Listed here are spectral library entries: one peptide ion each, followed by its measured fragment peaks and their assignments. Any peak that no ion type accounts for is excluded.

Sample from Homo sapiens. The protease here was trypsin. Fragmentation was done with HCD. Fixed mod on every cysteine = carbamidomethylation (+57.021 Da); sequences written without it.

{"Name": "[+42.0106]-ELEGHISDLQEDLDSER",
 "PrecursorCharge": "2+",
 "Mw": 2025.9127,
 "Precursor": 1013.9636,
 "peaks": {"110.071": [27, "H immonium"], "144.066": [4, "a1"], "167.093": [12, "internal-GH-CO"], "175.119": [13, "y1"], "195.088": [19, "internal-GH"], "223.155": [8, "internal-HI-CO"], "251.150": [7, "internal-HI"], "257.149": [15, "a2"], "267.134": [10, "b2-H2O"], "285.144": [7, "b2"], "304.162": [5, "y2"], "308.170": [5, "internal-GHI"], "324.130": [8, "internal-EGH"], "374.167": [2, "y3-NH3"], "391.193": [36, "y3"], "395.203": [2, "internal-GHIS"], "396.176": [4, "b3-H2O"], "414.186": [2, "b3"], "437.214": [5, "internal-LEGH"], "453.209": [3, "internal-HISD"], "471.211": [3, "b4"], "506.219": [6, "y4"], "544.251": [7, "y9-NH3 2+"], "580.272": [25, "a5"], "590.256": [22, "b5-H2O"], "608.267": [45, "b5"], "619.304": [30, "y5"], "693.357": [6, "a6"], "703.338": [5, "b6-H2O"], "721.351": [12, "b6"], "734.331": [9, "y6"], "778.863": [11, "y13 2+"], "798.373": [2, "y14-H2O 2+"], "807.368": [5, "y14 2+"], "808.391": [4, "b7"], "862.891": [2, "y15-H2O 2+"], "863.376": [10, "y7"], "871.902": [4, "y15 2+"], "905.401": [6, "b8-H2O"], "923.408": [9, "b8"], "973.428": [2, "y8-H2O"], "974.410": [5, "y8-NH3"], "991.430": [13, "y8"], "1004.957": [13, "p-H2O 2+"], "1104.516": [33, "y9"], "1219.542": [19, "y10"], "1288.556": [6, "y11-H2O"], "1306.574": [100, "y11"], "1419.658": [44, "y12"], "1556.713": [7, "y13"], "1613.738": [10, "y14"], "1742.781": [6, "y15"]}}
Est. probability: 0.99